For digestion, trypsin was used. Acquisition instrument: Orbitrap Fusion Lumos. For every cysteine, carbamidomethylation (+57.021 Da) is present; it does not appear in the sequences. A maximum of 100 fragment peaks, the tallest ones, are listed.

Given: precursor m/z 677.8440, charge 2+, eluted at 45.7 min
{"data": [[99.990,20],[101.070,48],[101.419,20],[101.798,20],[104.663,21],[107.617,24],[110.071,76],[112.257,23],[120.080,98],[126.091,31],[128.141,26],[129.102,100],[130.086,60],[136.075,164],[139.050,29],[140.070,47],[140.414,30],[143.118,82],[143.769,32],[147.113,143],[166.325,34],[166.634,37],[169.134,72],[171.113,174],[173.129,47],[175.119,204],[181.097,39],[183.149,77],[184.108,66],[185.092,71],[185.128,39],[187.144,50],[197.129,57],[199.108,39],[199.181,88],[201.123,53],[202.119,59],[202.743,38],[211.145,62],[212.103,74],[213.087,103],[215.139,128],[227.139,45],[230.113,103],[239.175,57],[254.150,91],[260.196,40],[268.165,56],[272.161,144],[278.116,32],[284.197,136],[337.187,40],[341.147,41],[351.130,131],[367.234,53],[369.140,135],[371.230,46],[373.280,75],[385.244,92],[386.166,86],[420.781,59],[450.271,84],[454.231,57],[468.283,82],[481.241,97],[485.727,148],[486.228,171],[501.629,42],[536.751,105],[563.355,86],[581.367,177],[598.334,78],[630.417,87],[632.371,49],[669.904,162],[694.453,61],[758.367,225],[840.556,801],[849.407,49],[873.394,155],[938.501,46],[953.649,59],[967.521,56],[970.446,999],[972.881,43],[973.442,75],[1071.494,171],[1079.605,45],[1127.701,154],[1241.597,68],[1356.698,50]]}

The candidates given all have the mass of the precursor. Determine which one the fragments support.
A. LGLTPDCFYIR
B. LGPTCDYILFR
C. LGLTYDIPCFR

A, sequence LGLTPDCFYIR.

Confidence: 99%
Assignments:
120.080 F immonium
136.075 Y immonium
143.118 a2
171.113 b2
175.119 y1
254.150 GLT-H2O internal
272.161 GLT internal
284.197 b3
367.234 b4-H2O
385.244 b4
485.727 y7++
486.228 y7++ isotope
598.334 y4
758.367 y5
873.394 y6
970.446 y7
1071.494 y8
1241.597 y10